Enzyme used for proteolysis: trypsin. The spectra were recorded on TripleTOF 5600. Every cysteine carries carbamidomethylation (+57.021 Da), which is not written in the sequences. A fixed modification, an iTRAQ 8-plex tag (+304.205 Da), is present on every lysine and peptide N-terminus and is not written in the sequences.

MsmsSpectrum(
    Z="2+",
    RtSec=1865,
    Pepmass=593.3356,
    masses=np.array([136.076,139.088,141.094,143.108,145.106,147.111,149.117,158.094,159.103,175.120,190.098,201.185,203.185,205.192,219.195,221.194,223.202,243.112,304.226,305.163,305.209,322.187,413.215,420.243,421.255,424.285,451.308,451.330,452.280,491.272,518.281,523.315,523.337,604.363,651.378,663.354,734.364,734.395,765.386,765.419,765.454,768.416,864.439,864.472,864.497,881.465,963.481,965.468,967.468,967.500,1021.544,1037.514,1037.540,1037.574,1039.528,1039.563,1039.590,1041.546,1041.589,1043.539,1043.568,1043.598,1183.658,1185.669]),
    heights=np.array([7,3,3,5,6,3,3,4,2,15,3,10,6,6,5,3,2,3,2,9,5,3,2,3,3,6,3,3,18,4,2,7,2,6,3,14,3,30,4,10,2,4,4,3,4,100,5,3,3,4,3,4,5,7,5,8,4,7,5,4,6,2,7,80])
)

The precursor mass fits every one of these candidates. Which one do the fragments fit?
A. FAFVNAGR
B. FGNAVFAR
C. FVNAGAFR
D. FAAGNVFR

Chosen: D (FAAGNVFR).

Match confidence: 99%
Fragment ions: {"y(1)": 175.12, "y(2)": 322.19, "y(3)": 421.26, "y(6)": 663.35, "y(7)": 734.40, "b(1)": 452.28, "b(2)": 523.32, "b(4)": 651.38, "b(5)": 765.42, "b(6)": 864.50, "y(1)-NH3": 158.09, "y(2)-NH3": 305.16, "y(4)-NH3": 518.28, "a(1)": 424.29, "p": 1185.67}